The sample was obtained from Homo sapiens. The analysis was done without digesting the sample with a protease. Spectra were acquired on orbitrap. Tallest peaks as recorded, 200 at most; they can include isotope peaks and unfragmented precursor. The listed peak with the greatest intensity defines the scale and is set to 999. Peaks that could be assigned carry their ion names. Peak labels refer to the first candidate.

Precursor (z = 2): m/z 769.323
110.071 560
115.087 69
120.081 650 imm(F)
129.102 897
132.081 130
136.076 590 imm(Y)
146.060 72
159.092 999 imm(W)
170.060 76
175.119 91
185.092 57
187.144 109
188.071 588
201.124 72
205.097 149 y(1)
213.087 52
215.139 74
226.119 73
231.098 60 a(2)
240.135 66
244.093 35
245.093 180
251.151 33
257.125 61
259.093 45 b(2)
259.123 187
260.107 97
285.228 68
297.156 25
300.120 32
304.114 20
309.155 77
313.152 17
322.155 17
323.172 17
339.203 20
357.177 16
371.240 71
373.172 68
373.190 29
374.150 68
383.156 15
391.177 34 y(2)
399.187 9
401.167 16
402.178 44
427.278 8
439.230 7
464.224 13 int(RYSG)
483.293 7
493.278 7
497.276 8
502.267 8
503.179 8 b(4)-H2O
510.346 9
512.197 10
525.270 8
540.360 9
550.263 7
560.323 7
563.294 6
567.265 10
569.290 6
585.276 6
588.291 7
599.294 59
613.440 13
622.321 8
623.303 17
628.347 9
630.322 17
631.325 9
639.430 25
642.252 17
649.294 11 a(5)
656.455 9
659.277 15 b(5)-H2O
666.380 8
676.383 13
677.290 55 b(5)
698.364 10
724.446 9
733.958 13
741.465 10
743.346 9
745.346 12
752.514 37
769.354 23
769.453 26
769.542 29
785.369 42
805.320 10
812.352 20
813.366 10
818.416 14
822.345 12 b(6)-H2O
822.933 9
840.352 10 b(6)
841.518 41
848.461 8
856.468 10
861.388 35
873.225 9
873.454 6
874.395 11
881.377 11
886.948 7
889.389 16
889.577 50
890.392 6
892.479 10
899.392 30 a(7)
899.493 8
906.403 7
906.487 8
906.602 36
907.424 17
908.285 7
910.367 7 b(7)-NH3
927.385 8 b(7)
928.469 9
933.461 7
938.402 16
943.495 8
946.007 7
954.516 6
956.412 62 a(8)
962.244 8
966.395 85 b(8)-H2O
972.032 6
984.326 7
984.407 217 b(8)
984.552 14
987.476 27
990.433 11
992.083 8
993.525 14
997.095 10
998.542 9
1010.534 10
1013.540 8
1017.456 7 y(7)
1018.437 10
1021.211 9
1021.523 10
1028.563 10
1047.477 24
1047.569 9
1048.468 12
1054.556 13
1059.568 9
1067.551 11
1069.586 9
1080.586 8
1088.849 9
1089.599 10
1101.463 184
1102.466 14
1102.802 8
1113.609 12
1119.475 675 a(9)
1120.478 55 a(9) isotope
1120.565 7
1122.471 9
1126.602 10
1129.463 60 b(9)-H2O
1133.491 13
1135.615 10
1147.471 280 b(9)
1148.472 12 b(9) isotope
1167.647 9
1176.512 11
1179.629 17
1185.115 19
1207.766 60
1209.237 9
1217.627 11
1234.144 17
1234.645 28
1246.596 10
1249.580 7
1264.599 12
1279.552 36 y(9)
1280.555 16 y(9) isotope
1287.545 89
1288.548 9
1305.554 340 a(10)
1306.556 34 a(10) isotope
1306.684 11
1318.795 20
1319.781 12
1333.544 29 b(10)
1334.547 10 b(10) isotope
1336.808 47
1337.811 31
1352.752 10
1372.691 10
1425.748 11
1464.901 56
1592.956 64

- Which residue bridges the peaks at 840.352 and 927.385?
  Here the gap is 87.033, a match for serine (S) with its residue mass of 87.032.

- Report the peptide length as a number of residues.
  11 residues in total.

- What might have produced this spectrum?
  1. EEFDRYSGYWW (confidence 0.99)

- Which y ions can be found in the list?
  y1, y2, y7 and y9.